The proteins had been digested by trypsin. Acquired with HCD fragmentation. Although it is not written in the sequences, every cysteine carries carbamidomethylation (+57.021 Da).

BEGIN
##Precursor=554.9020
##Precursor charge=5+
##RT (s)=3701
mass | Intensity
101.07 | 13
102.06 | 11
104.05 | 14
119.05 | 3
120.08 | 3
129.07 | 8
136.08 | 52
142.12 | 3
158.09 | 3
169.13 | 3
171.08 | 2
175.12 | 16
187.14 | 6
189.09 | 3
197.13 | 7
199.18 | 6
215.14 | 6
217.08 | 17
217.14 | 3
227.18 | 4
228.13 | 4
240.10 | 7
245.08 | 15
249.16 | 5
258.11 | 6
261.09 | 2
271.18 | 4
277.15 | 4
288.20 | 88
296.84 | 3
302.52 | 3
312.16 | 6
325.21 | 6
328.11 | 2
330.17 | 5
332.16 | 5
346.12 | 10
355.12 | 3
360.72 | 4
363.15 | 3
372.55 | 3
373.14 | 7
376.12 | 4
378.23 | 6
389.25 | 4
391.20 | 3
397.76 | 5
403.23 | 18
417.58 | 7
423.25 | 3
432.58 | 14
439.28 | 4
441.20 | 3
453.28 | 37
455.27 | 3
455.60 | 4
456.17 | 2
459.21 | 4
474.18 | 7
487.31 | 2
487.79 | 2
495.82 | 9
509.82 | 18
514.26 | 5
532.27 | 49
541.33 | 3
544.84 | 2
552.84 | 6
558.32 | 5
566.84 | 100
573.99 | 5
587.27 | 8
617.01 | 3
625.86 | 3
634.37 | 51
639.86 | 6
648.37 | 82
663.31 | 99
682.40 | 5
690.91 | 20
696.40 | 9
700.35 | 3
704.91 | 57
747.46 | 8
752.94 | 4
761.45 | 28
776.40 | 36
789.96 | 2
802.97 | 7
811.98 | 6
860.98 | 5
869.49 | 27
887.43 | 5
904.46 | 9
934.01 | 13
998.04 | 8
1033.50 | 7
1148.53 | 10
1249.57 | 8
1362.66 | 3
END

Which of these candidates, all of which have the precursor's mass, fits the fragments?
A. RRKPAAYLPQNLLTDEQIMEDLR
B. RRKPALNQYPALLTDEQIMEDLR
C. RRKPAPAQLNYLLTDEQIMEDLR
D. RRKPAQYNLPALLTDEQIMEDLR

Answer: C (RRKPAPAQLNYLLTDEQIMEDLR). Matched b and y ion counts: 20 for A, 20 for B, 26 for C and 20 for D.

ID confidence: 0.99
What each peak is: b10²⁺ 566.84 | y5 663.31 | y2 288.20 | b11²⁺ 648.37 | b12²⁺ 704.91 | imm Y 136.08 | y4 532.27 | b8²⁺ 453.28 | y6 776.40 | b13²⁺ 761.45 | b15²⁺ 869.49 | y3 403.23 | b9²⁺ 509.82 | int(TD) 217.08 | y1 175.12 | int(DE) 245.08 | imm M 104.05 | b11³⁺ 432.58 | imm Q 101.07 | b16²⁺ 934.01 | imm E 102.06 | y9 1148.53 | int(TDE) 346.12 | y7 904.46 | b12-NH3²⁺ 696.40 | b17²⁺ 998.04 | y10 1249.57 | b14-H2O²⁺ 802.97 | int(DEQ) 373.14 | int(TDEQ) 474.18 | int(EQ-H2O) 240.10 | int(LT-H2O) 197.13 | y8 1033.50 | int(LT) 215.14 | int(LT-CO) 187.14 | int(LTD-H2O) 312.16 | b11-NH3²⁺ 639.86 | int(LL-CO) 199.18 | b10³⁺ 378.23 | b14²⁺ 811.98 | int(EQ) 258.11 | b10-NH3²⁺ 558.32 | y5²⁺ 332.16 | int(LTD) 330.17 | b15-NH3²⁺ 860.98 | int(YL-CO) 249.16 | y7-NH3 887.43 | y4-H2O 514.26 | int(YL) 277.15 | b7²⁺ 389.25 | int(LTDE) 459.21 | int(MED) 376.12 | y2-NH3 271.18 | b13-NH3²⁺ 752.94 | int(LN) 228.13 | int(LL) 227.18 | int(DEQ-H2O) 355.12 | b8³⁺ 302.52 | int(TD-CO) 189.09 | y1-NH3 158.09 | int(LNY) 391.20 | y11 1362.66 | int(TDE-H2O) 328.11 | int(ME) 261.09